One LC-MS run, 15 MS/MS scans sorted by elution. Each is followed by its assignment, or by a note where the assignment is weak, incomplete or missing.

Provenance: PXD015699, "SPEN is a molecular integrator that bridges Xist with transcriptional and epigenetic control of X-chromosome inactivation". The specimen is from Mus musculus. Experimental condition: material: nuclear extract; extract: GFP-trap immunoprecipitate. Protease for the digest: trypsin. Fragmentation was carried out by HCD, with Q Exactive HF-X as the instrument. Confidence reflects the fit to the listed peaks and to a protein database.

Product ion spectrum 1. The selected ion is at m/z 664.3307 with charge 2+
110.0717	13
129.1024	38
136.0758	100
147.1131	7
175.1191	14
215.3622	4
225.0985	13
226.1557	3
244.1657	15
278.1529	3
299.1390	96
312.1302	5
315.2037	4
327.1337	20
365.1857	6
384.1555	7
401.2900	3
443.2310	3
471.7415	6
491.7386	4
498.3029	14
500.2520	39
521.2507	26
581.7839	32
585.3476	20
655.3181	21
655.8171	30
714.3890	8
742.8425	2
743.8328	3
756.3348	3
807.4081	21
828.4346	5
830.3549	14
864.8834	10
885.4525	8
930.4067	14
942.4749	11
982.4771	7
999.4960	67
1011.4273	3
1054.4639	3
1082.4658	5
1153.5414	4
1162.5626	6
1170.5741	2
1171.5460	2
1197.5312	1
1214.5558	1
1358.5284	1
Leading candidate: IIRDHGDMTNR
Reliability: high
Explained intensity: 21%
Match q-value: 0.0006
Protein: Pre-mRNA-processing-splicing factor 8 (Prpf8, Q99PV0)
Neutral mass: 1326.647 Da
Annotated peaks: 175.1191 is y1 | 521.2507 is y4 | 830.3549 is y7 | 1214.5558 is y10 | 498.3029 is b4 | 807.4081 is b7 | 1153.5414 is b10 | 1197.5312 is y10-NH3 | 655.3181 is precursor-H2O++ | 655.8171 is precursor-NH3++ | 110.0717 is imm(H)

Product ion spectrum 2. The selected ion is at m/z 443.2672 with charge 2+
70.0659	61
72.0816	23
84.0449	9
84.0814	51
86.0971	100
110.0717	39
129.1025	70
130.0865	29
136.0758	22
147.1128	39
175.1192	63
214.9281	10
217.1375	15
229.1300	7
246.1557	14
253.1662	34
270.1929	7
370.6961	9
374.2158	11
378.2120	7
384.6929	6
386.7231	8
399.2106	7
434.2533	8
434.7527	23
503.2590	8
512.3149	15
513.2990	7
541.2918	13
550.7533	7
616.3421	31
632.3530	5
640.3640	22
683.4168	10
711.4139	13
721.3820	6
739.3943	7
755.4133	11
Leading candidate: IRLEQAR
Reliability: very high
Explained intensity: 45%
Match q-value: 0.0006
Protein: Lysine-specific demethylase 5B (Kdm5b, Q80Y84)
Neutral mass: 884.520 Da
Annotated peaks: 175.1192 is y1 | 246.1557 is y2 | 374.2158 is y3 | 503.2590 is y4 | 616.3421 is y5 | 386.7231 is y6++ | 270.1929 is b2 | 512.3149 is b4 | 711.4139 is b6 | 229.1300 is y2-NH3 | 755.4133 is y6-NH3 | 378.2120 is y6-NH3++ | 253.1662 is b2-NH3 | 683.4168 is a6 | 434.7527 is precursor-NH3++ | 84.0449 is imm(E-H2O) | 86.0971 is imm(L/I)

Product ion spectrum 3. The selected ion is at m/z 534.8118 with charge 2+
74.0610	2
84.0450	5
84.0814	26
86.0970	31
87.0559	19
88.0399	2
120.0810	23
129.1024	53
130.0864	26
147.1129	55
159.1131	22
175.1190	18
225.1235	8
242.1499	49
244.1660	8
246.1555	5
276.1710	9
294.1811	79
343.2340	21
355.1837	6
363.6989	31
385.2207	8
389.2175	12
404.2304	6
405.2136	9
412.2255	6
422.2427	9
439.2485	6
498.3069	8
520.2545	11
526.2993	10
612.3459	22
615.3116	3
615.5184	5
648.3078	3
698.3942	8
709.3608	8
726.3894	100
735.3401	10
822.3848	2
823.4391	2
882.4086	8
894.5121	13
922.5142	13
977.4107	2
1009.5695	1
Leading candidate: REVLNNPVK
Reliability: very high
Explained intensity: 60%
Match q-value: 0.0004
Protein: Pre-mRNA-splicing factor CWC25 homolog (Cwc25, Q9DBF7)
Neutral mass: 1067.609 Da
Annotated peaks: 147.1129 is y1 | 343.2340 is y3 | 385.2207 is b3 | 498.3069 is b4 | 612.3459 is b5 | 726.3894 is b6 | 363.6989 is b6++ | 823.4391 is b7 | 412.2255 is b7++ | 922.5142 is b8 | 129.1024 is y1-H2O | 130.0864 is y1-NH3 | 894.5121 is y8-H2O | 709.3608 is b6-NH3 | 355.1837 is b6-NH3++ | 698.3942 is a6 | 526.2993 is precursor-NH3++ | 84.0450 is imm(E-H2O) | 84.0814 is imm(K-NH3) | 86.0970 is imm(L/I) | 87.0559 is imm(N)

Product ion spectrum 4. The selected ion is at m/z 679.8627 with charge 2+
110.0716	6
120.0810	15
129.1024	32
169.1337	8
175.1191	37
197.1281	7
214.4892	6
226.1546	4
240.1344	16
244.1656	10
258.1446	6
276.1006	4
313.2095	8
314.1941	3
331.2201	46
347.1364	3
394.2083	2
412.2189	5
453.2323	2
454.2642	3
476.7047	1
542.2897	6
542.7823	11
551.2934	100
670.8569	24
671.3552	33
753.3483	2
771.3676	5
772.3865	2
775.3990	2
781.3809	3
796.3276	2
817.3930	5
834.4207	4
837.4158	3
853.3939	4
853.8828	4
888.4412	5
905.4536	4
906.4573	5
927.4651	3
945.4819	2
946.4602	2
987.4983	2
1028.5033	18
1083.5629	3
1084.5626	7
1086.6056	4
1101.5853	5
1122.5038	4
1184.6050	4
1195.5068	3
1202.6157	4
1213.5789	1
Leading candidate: KEPVAGSPFDRR
Reliability: high
Explained intensity: 74%
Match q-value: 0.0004
Protein: Hypermethylated in cancer 2 protein (Hic2, Q9JLZ6)
Neutral mass: 1357.711 Da
Annotated peaks: 175.1191 is y1 | 331.2201 is y2 | 834.4207 is y7 | 905.4536 is y8 | 453.2323 is y8++ | 1101.5853 is y10 | 551.2934 is y10++ | 258.1446 is b2 | 454.2642 is b4 | 1028.5033 is b10 | 1184.6050 is b11 | 313.2095 is y2-H2O | 314.1941 is y2-NH3 | 817.3930 is y7-NH3 | 987.4983 is y9-NH3 | 1083.5629 is y10-H2O | 542.2897 is y10-H2O++ | 542.7823 is y10-NH3++ | 240.1344 is b2-H2O | 670.8569 is precursor-H2O++ | 671.3552 is precursor-NH3++ | 169.1337 is internal PV-CO | 197.1281 is internal PV | 412.2189 is internal PVAGS | 120.0810 is imm(F) | 906.4573 is y8 iso1

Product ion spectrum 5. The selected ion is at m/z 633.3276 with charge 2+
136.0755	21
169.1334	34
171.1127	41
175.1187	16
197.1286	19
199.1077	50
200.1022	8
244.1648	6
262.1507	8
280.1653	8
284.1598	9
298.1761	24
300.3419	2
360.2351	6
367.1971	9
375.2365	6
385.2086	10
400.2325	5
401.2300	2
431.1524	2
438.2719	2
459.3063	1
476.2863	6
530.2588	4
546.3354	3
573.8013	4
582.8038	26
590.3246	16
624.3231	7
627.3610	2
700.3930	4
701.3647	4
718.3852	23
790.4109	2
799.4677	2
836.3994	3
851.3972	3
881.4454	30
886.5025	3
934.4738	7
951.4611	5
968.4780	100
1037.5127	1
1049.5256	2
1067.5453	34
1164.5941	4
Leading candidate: TPVSYQNTISR
Reliability: very high
Explained intensity: 88%
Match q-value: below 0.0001
Protein: Nuclear receptor corepressor 1 (Ncor1, Q60974)
Neutral mass: 1264.641 Da
Annotated peaks: 175.1187 is y1 | 262.1507 is y2 | 375.2365 is y3 | 476.2863 is y4 | 590.3246 is y5 | 718.3852 is y6 | 881.4454 is y7 | 968.4780 is y8 | 1067.5453 is y9 | 1164.5941 is y10 | 582.8038 is y10++ | 199.1077 is b2 | 298.1761 is b3 | 385.2086 is b4 | 951.4611 is y8-NH3 | 573.8013 is y10-H2O++ | 280.1653 is b3-H2O | 367.1971 is b4-H2O | 530.2588 is b5-H2O | 171.1127 is a2 | 624.3231 is precursor-H2O++ | 169.1334 is internal PV-CO | 197.1286 is internal PV | 284.1598 is internal PVS | 136.0755 is imm(Y)

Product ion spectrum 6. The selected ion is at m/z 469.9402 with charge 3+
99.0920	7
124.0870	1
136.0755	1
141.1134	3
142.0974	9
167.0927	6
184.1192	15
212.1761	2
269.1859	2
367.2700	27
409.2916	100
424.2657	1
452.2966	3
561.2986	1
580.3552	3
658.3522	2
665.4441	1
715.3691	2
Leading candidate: RGPLVGIGPTSTPR
Reliability: high
Explained intensity: 5%
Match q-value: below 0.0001
Protein: Nuclear pore complex protein Nup133 (Nup133, Q8R0G9)
Neutral mass: 1406.799 Da
Annotated peaks: 561.2986 is y5 | 658.3522 is y6 | 715.3691 is y7 | 424.2657 is b4 | 580.3552 is b6

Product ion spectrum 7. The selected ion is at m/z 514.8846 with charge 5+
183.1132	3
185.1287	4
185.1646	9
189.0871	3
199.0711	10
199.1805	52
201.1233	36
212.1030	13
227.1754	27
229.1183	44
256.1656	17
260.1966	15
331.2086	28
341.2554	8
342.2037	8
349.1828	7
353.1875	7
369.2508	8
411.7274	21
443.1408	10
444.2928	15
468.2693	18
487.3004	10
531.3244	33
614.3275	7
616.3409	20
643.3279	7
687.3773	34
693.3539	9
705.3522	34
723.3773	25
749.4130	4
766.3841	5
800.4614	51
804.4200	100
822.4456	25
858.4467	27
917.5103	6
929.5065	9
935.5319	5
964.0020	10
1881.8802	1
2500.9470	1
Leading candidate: SAGHGRDSDKRPPLGLAPGGLSLVGR
Reliability: low
Neutral mass: 2569.387 Da
Annotated peaks: 331.2086 is y3 | 444.2928 is y4 | 531.3244 is y5 | 766.3841 is b15++ | 858.4467 is b17++ | 964.0020 is b20++
Probable second peptide in the scan: LIVENLSSR (2+, m/z 515.80): 227.1754 is b2 | 349.1828 is y3 | 705.3522 is y6 | 804.4200 is y7 | 917.5103 is y8

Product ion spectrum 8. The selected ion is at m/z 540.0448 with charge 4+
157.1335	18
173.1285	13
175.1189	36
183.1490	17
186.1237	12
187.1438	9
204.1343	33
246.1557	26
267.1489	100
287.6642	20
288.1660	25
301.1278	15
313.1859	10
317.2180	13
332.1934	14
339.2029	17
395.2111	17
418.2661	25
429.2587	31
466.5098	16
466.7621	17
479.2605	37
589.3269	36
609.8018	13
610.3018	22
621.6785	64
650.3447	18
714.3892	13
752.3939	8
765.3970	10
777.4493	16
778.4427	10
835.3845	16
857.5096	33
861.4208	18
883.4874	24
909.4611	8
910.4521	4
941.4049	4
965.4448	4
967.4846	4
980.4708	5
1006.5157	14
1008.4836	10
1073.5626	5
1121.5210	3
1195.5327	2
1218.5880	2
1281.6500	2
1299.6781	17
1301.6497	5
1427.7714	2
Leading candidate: FFPPLQKPESEPDKVTIGK
Reliability: very high
Explained intensity: 52%
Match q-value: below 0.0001
Protein: Zinc finger MYM-type protein 4 (Zmym4, A2A791)
Neutral mass: 2156.150 Da
Annotated peaks: 204.1343 is y2 | 317.2180 is y3 | 418.2661 is y4 | 857.5096 is y8 | 429.2587 is y8++ | 1299.6781 is y12 | 650.3447 is y12++ | 1427.7714 is y13 | 714.3892 is y13++ | 883.4874 is y16++ | 589.3269 is y16+++ | 621.6785 is y17+++ | 466.5098 is y17++++ | 186.1237 is y2-H2O | 267.1489 is a2 | 339.2029 is internal PLQ | 466.7621 is y17++++ iso1

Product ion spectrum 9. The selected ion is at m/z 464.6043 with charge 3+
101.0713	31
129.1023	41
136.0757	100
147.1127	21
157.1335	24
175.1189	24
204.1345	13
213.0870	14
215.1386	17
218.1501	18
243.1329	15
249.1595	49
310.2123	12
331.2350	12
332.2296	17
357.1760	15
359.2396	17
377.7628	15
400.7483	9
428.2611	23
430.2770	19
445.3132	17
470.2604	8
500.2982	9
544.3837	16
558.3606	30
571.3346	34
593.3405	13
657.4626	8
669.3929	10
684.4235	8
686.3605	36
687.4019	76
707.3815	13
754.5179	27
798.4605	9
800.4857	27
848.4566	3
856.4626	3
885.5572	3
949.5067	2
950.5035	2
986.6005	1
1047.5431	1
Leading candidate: YIETMPLVIKGK
Reliability: very high
Explained intensity: 39%
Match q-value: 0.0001
Neutral mass: 1390.791 Da
Annotated peaks: 147.1127 is y1 | 204.1345 is y2 | 332.2296 is y3 | 445.3132 is y4 | 544.3837 is y5 | 657.4626 is y6 | 754.5179 is y7 | 377.7628 is y7++ | 885.5572 is y8 | 986.6005 is y9 | 129.1023 is y1-H2O | 249.1595 is a2 | 310.2123 is internal PLV | 136.0757 is imm(Y)

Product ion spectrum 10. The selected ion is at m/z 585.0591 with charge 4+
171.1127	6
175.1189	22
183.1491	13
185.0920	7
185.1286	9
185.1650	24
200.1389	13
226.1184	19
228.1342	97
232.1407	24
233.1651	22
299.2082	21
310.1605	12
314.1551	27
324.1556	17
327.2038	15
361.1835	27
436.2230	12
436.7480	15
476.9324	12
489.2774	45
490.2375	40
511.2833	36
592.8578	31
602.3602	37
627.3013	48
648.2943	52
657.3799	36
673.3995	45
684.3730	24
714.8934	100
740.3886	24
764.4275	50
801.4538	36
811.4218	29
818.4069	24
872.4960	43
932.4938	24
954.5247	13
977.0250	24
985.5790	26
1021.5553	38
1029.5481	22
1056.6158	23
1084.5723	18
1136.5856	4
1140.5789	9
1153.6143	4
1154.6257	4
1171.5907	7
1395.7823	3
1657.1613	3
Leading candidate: SAEPGPQAPRPLDPLALHSMPR
Reliability: high
Explained intensity: 22%
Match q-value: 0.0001
Protein: E3 SUMO-protein ligase PIAS4 (Pias4, Q9JM05)
Neutral mass: 2336.207 Da
Annotated peaks: 175.1189 is y1 | 490.2375 is y4 | 627.3013 is y5 | 314.1551 is y5++ | 740.3886 is y6 | 811.4218 is y7 | 1021.5553 is y9 | 511.2833 is y9++ | 1136.5856 is y10 | 977.0250 is y18++
Probable second peptide in the scan: GGLVDEKALAQALKEGR (3+, m/z 585.66): 228.1342 is b3 | 232.1407 is y2 | 327.2038 is b4 | 361.1835 is y3 | 489.2774 is y4 | 602.3602 is y5 | 673.3995 is y6 | 801.4538 is y7 | 872.4960 is y8 | 954.5247 is b10 | 985.5790 is y9 | 1056.6158 is y10 | 1153.6143 is b12

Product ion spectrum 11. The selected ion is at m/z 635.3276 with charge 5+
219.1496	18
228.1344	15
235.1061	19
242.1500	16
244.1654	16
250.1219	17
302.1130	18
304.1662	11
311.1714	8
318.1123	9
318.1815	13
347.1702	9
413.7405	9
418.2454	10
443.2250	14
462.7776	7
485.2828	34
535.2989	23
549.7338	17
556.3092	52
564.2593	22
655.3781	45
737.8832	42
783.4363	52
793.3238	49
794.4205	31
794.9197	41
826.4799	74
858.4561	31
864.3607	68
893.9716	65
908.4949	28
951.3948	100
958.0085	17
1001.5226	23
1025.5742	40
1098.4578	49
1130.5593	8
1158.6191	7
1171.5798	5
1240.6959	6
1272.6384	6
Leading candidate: KENALVQMADASQAQLAMNHLSGQRLYGK
Reliability: high
Explained intensity: 40%
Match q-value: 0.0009
Protein: Polypyrimidine tract-binding protein 3 (Ptbp3, Q8BHD7)
Neutral mass: 3171.602 Da
Annotated peaks: 908.4949 is y8 | 737.8832 is y13++ | 794.4205 is y14++ | 858.4561 is y15++ | 893.9716 is y16++ | 958.0085 is y17++ | 1001.5226 is y18++ | 443.2250 is b4 | 556.3092 is b5 | 655.3781 is b6 | 783.4363 is b7 | 1171.5798 is b11 | 318.1123 is internal MAD | 794.9197 is y14++ iso1

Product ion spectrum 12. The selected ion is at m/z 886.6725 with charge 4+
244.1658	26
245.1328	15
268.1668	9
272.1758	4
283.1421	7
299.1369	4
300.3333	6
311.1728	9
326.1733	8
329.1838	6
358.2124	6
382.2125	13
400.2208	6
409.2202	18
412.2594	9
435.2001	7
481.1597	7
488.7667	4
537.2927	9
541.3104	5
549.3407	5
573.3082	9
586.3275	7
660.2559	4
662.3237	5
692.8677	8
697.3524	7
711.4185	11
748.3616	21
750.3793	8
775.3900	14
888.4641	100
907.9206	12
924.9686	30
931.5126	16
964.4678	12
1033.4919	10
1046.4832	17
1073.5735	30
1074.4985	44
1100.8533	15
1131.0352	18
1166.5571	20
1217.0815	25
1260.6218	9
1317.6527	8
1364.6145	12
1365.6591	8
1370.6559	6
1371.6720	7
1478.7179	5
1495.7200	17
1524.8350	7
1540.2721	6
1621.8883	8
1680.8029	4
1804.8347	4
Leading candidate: MLSDYDWINAEKHLFGQPNSAYDFKTNNPK
Reliability: low
Neutral mass: 3542.661 Da
Annotated peaks: 244.1658 is y2 | 358.2124 is y3 | 573.3082 is y5 | 1495.7200 is y13 | 748.3616 is y13++ | 1680.8029 is y15 | 1260.6218 is y22++ | 245.1328 is b2 | 1100.8533 is b28+++ | 1478.7179 is y13-NH3

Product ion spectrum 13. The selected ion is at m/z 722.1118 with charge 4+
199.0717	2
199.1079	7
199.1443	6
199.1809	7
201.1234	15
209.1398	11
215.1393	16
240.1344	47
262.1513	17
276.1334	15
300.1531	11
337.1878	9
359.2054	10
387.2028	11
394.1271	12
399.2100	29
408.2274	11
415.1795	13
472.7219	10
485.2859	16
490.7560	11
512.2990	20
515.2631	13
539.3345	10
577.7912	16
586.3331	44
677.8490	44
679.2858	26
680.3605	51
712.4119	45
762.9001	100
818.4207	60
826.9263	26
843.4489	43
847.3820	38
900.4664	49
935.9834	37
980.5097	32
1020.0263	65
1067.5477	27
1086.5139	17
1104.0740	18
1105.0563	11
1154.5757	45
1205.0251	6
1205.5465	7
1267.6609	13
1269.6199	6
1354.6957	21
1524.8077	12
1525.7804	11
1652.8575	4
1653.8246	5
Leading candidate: LADDYTPAPAAFQGLSLSSHMSLLHSR
Reliability: very high
Explained intensity: 85%
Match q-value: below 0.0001
Protein: Zinc finger homeobox protein 2 (Zfhx2, Q2MHN3)
Neutral mass: 2884.418 Da
Annotated peaks: 262.1513 is y2 | 399.2100 is y3 | 512.2990 is y4 | 712.4119 is y6 | 843.4489 is y7 | 980.5097 is y8 | 490.7560 is y8++ | 1067.5477 is y9 | 1154.5757 is y10 | 577.7912 is y10++ | 1267.6609 is y11 | 1354.6957 is y12 | 677.8490 is y12++ | 1524.8077 is y14 | 762.9001 is y14++ | 1652.8575 is y15 | 826.9263 is y15++ | 900.4664 is y16++ | 935.9834 is y17++ | 1020.0263 is y19++ | 680.3605 is y19+++ | 1104.0740 is y21++ | 300.1531 is b3 | 415.1795 is b4 | 679.2858 is b6 | 847.3820 is b8 | 1086.5139 is b11 | 818.4207 is y15-NH3++ | 199.1079 is internal TP | 201.1234 is internal LS | 240.1344 is internal APA | 276.1334 is internal FQ | 337.1878 is internal PAPA | 387.2028 is internal PAAF | 394.1271 is internal DDY | 408.2274 is internal PAPAA | 515.2631 is internal PAAFQ

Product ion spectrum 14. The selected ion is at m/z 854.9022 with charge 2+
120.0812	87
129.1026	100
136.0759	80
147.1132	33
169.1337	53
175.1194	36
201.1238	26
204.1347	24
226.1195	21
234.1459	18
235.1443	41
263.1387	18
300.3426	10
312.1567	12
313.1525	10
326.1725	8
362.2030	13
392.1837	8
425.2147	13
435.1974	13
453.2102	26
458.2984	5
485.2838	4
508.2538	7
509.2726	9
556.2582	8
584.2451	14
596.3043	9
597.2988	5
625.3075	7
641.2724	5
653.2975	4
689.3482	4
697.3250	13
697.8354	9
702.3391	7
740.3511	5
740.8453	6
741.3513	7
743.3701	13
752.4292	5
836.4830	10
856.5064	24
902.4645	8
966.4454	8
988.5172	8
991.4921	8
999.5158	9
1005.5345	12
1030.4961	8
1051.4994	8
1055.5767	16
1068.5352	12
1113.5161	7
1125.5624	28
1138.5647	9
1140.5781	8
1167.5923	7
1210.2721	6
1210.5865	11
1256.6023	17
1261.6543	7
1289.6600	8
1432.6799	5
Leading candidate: DISHMGPLDFSFSAGK
Reliability: very high
Explained intensity: 49%
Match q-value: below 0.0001
Protein: Zinc finger and SCAN domain-containing protein 10 (Zscan10, Q3URR7)
Neutral mass: 1707.790 Da
Annotated peaks: 147.1132 is y1 | 204.1347 is y2 | 362.2030 is y4 | 509.2726 is y5 | 596.3043 is y6 | 743.3701 is y7 | 1068.5352 is y10 | 1125.5624 is y11 | 1256.6023 is y12 | 697.3250 is y13++ | 740.8453 is y14++ | 453.2102 is b4 | 584.2451 is b5 | 641.2724 is b6 | 966.4454 is b9 | 1113.5161 is b10 | 129.1026 is y1-H2O | 1051.4994 is y10-NH3 | 435.1974 is b4-H2O | 201.1238 is a2 | 425.2147 is a4 | 556.2582 is a5 | 326.1725 is internal PLD | 120.0812 is imm(F) | 741.3513 is y14++ iso1

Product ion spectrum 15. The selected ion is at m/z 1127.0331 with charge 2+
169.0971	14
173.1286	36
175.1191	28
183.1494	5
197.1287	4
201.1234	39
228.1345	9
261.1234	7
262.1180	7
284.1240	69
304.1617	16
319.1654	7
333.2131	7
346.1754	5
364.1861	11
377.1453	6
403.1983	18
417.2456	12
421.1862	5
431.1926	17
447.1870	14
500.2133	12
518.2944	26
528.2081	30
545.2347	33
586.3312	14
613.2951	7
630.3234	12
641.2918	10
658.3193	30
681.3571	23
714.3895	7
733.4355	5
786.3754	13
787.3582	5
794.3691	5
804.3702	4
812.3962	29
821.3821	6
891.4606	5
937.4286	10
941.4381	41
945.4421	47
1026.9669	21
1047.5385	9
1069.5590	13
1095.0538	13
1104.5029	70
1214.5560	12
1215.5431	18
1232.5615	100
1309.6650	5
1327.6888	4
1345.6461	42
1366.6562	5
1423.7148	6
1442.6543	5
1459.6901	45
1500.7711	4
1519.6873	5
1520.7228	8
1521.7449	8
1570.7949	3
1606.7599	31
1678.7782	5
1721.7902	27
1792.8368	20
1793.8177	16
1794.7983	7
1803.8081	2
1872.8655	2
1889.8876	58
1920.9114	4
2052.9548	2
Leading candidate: SLYPADFNIQYEMYTIER
Reliability: very high
Explained intensity: 76%
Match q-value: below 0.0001
Protein: Integrator complex subunit 10 (Ints10, Q8K2A7)
Neutral mass: 2252.052 Da
Annotated peaks: 175.1191 is y1 | 304.1617 is y2 | 417.2456 is y3 | 518.2944 is y4 | 681.3571 is y5 | 812.3962 is y6 | 941.4381 is y7 | 1104.5029 is y8 | 1232.5615 is y9 | 1345.6461 is y10 | 1459.6901 is y11 | 1606.7599 is y12 | 1721.7902 is y13 | 1792.8368 is y14 | 1889.8876 is y15 | 945.4421 is y15++ | 2052.9548 is y16 | 1026.9669 is y16++ | 201.1234 is b2 | 364.1861 is b3 | 794.3691 is b7 | 1214.5560 is y9-H2O | 1215.5431 is y9-NH3 | 1442.6543 is y11-NH3 | 346.1754 is b3-H2O | 173.1286 is a2 | 169.0971 is internal PA | 228.1345 is internal NI | 261.1234 is internal YP | 262.1180 is internal FN | 284.1240 is internal PAD | 377.1453 is internal DFN | 431.1926 is internal PADF | 447.1870 is internal YPAD | 545.2347 is internal PADFN | 658.3193 is internal PADFNI